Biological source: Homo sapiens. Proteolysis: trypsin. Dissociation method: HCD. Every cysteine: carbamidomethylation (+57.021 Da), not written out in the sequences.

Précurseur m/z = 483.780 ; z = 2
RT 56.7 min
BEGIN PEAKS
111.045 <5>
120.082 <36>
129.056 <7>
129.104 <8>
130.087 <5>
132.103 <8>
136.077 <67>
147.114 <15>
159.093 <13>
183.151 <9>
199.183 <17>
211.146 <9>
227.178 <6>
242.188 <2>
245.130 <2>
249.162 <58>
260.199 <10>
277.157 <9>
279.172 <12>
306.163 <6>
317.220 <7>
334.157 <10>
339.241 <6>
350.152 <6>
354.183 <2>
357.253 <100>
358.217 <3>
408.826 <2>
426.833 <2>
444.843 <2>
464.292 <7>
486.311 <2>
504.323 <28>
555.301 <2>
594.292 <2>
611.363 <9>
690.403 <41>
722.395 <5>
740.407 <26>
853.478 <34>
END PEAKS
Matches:
  LYWFPLK [secure]
Mods: none | Monoisotopic mass: 965.5375 Da | Matched intensity: 75% | From protein: Ceramide synthase 1 (CERS1, P27544) | Protein positions: 256-262 | Measured neutral mass: 965.545 Da
Interpreted peaks: 120.082: imm F; 129.104: y1-H2O+; 130.087: y1-NH3+; 136.077: imm Y; 147.114: y1+; 159.093: imm W; 183.151: internal PL-CO; 211.146: internal PL; 242.188: y2-H2O+; 245.130: internal FP; 249.162: a2+; 260.199: y2+; 277.157: b2+; 306.163: internal WF-CO; 334.157: internal WF; 339.241: y3-H2O+; 350.152: internal YW; 357.253: y3+; 358.217: internal FPL; 486.311: y4-H2O+; 504.323: y4+; 690.403: y5+